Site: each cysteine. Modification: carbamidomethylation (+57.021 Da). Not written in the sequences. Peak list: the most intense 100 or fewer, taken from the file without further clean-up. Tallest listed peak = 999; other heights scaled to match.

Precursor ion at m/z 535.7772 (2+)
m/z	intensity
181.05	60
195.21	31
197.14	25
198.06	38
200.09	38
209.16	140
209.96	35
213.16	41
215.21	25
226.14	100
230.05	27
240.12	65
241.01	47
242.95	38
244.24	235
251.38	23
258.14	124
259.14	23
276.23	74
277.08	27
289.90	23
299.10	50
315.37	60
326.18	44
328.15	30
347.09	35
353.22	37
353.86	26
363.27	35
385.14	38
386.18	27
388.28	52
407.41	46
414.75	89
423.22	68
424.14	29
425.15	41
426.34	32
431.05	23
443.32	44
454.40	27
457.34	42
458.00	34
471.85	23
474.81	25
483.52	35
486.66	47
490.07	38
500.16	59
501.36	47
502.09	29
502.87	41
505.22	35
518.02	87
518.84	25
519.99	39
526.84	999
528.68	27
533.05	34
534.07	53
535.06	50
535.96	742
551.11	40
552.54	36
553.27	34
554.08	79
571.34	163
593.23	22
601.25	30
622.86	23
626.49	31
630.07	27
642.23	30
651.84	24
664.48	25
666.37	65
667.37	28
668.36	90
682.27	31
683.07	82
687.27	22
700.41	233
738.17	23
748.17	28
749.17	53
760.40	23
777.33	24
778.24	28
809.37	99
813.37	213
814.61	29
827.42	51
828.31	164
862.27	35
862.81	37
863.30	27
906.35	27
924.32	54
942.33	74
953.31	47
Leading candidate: QEIEQQAPK, secure, 99%
Matched intensity: 37% | Protein match: Dystonin (Dst, Q91ZU6) | Species: Mus musculus | Order not fixed by the main ion series: Q1-E2, P8-K9
Labelled peaks: p-H2O²⁺ at 526.84, y2 at 244.24, y6 at 700.41, y7 at 813.37, y5 at 571.34, b2 at 258.14, y2-H2O at 226.14, b7-H2O at 809.37, b2-H2O at 240.12, y3 at 315.37, b4 at 500.16, b7 at 827.42, y4 at 443.32, b3-H2O at 353.22

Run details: The biological source of the sample is Mus musculus. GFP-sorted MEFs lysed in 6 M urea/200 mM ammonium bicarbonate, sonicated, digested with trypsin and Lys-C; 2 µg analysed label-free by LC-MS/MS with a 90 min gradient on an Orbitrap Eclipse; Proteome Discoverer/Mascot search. Recorded for this sample: material: oncogene-expressing (E1A, HRas G12V) mouse embryonic fibroblasts; genotype: control shRNA (Renilla); medium: DMEM with 10% FBS. Peptides were produced with trypsin as the protease. MS2 spectra: HCD, acquired on Orbitrap Eclipse. Fragment masses are of low resolution, good to about 0.5 m/z.